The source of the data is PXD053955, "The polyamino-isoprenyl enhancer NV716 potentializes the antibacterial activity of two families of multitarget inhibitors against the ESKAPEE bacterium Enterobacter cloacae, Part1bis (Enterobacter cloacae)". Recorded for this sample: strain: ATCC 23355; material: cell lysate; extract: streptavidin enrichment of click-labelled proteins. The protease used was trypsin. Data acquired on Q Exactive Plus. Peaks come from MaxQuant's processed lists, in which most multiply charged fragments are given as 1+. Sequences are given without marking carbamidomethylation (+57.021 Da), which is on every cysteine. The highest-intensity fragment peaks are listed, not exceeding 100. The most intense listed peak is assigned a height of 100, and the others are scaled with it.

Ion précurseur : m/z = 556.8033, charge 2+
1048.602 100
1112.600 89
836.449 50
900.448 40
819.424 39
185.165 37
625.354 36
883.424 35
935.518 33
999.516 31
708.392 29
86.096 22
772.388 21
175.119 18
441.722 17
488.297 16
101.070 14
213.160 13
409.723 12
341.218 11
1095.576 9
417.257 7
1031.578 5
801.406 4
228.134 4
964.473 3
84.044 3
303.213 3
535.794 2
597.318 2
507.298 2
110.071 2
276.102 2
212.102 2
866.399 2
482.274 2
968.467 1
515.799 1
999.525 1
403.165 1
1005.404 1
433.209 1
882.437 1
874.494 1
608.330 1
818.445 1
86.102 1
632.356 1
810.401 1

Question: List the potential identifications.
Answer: IVQM[+15.9949]HANKR - secure, 99%

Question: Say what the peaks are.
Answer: 84.044 -> imm Q-NH3, 86.096 -> imm L/I, 101.070 -> imm Q, 110.071 -> imm H, 175.119 -> y1, 185.165 -> a2, 213.160 -> b2, 228.134 -> int VQ, 276.102 -> int QM[+15.9949], 303.213 -> y2, 341.218 -> b3, 417.257 -> y3, 488.297 -> y4, 608.330 -> y5-NH3, 625.354 -> y5, 632.356 -> b6-CH4SO, 708.392 -> y6-CH4SO, 772.388 -> y6, 810.401 -> b7, 836.449 -> y7-CH4SO, 874.494 -> b8-CH4SO, 883.424 -> y7-NH3, 900.448 -> y7, 935.518 -> y8-CH4SO, 999.516 -> y8, 1112.600 -> parent

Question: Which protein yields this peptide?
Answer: Elongation factor G (fusA, A0AB37VBH5), residues 363 to 371 (other genes whose proteins hold it: 3).

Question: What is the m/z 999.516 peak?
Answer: At m/z 999.516: y8, corresponding to the last 8 residues (VQMHANKR), charge 1+.